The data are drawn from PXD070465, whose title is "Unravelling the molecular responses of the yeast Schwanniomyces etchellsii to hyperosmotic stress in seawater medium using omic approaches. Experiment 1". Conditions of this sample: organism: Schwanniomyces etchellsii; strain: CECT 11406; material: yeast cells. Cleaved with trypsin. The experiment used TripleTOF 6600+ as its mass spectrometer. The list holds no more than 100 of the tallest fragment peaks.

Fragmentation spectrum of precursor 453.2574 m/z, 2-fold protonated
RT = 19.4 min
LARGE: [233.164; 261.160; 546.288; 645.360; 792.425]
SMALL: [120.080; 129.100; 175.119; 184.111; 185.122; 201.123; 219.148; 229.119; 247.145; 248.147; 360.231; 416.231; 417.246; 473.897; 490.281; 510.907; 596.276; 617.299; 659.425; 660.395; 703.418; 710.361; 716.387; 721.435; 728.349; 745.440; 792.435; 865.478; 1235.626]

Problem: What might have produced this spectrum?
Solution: IFVELER
Estimated probability: 0.98

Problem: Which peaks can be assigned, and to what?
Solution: 120.080: Imm-F, 175.119: y1+, 201.123: int(VE-CO), 219.148: int(FV-CO), 229.119: int(VE), 233.164: a2+, 247.145: int(FV), 261.160: b2+, 360.231: b3+, 417.246: y3+, 546.288: y4+, 645.360: y5+, 792.425: y6+

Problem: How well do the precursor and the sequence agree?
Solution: Referenced to the computed m/z of 453.2582, the error is -1.7 ppm.

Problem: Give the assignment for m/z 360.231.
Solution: Ion: b3+. m/z: 360.231. Corresponds to the first 3 residues (IFV), charge 1+.